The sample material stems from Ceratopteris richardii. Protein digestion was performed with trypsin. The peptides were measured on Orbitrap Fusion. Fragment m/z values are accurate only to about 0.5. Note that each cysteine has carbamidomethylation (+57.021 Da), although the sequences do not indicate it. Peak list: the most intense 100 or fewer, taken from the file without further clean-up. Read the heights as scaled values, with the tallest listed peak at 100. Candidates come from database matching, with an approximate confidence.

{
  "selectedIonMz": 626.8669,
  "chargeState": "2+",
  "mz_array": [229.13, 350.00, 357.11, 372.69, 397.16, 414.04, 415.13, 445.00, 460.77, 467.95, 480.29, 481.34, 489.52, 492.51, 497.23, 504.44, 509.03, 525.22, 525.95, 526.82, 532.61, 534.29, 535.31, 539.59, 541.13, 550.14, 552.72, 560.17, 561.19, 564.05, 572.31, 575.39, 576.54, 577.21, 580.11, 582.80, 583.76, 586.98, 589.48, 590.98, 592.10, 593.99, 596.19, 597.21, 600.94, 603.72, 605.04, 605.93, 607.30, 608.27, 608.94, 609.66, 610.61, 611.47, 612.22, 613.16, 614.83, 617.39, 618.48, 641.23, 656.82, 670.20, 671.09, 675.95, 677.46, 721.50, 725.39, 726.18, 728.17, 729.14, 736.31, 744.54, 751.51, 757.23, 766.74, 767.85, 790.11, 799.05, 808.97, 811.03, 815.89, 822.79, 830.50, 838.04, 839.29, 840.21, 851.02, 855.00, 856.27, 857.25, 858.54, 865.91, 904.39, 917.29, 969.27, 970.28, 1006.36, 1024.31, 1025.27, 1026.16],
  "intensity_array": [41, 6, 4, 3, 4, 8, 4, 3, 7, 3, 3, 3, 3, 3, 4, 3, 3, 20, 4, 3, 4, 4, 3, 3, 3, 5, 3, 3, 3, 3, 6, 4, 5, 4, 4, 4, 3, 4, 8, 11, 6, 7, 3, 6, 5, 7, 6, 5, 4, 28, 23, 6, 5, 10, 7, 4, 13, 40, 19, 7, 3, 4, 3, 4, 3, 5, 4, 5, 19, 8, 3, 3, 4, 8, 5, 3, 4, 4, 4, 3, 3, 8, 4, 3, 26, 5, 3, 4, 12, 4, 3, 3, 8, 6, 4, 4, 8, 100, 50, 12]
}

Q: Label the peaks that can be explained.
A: 229.13: y2 +PL | 357.11: y3 +Q | 414.04: y4 +G | 728.17: y8 | 856.27: y10 +GA | 969.27: y11 +L | 397.16: b4 | 525.22: b6 +GA | 726.18: b9 +SGG | 839.29: b10 +I | 1024.31: b12 +GQ | 1006.36: b12-18 | 497.23: a6 | 617.39: prec-18^2+ | 729.14: y8 M+1 | 840.21: b10 M+1 | 857.25: y10 M+1 | 1025.27: b12 M+1

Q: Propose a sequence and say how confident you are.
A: VALLGASGGIGQPL [confident, 99%]

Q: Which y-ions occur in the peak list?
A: y2, y3, y4, y8, y10 and y11.

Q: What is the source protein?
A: Malate dehydrogenase (KP509_28G009700, A0A8T2RC08), residues 48 to 61; the same sequence is also encoded elsewhere (other genes: 1).

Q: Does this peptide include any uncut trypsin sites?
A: The peptide contains none.

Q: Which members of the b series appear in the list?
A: b4, b6, b9, b10 and b12.